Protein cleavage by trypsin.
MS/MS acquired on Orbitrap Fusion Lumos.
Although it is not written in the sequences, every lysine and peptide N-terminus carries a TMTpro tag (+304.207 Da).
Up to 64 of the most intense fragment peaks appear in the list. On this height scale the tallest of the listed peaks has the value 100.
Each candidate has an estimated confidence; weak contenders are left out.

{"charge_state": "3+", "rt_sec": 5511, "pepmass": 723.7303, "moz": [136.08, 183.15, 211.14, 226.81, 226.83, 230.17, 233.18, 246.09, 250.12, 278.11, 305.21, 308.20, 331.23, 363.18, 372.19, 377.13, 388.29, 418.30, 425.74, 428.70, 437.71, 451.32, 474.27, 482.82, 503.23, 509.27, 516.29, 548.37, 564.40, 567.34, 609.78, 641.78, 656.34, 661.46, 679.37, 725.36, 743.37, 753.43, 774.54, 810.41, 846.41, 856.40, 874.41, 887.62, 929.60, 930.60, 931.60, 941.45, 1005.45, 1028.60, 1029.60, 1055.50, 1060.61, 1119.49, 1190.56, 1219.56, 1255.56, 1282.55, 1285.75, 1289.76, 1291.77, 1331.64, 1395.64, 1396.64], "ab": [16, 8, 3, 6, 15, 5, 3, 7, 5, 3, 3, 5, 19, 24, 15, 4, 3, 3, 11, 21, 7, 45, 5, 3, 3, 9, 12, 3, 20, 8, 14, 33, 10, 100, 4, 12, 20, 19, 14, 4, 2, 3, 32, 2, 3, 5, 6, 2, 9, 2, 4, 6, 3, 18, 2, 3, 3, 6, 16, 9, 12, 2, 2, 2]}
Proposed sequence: GM[Oxidation]FSMMNYLLPLK (very strong, 99%)
Monoisotopic mass: 2168.1693 Da
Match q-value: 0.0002
Ion assignments: [(136.08, "immonium Y"), (183.15, "int(LP-CO)"), (211.14, "int(LP)"), (246.09, "int(MN)"), (250.12, "int(NY-CO)"), (278.11, "int(NY)"), (305.21, "tag ion"), (331.23, "y3²⁺"), (377.13, "int(MMN)"), (451.32, "y1"), (509.27, "b2"), (564.40, "y2"), (656.34, "b3"), (661.46, "y3"), (679.37, "b4-CH4SO"), (725.36, "b4-H2O"), (743.37, "b4"), (774.54, "y4"), (810.41, "b5-CH4SO"), (846.41, "a5"), (856.40, "b5-H2O"), (874.41, "b5"), (887.62, "y5"), (941.45, "b6-CH4SO"), (1005.45, "b6"), (1055.50, "b7-CH4SO"), (1119.49, "b7"), (1282.55, "b8"), (1331.64, "b9-CH4SO"), (1395.64, "b9"), (1396.64, "b9 isotope")]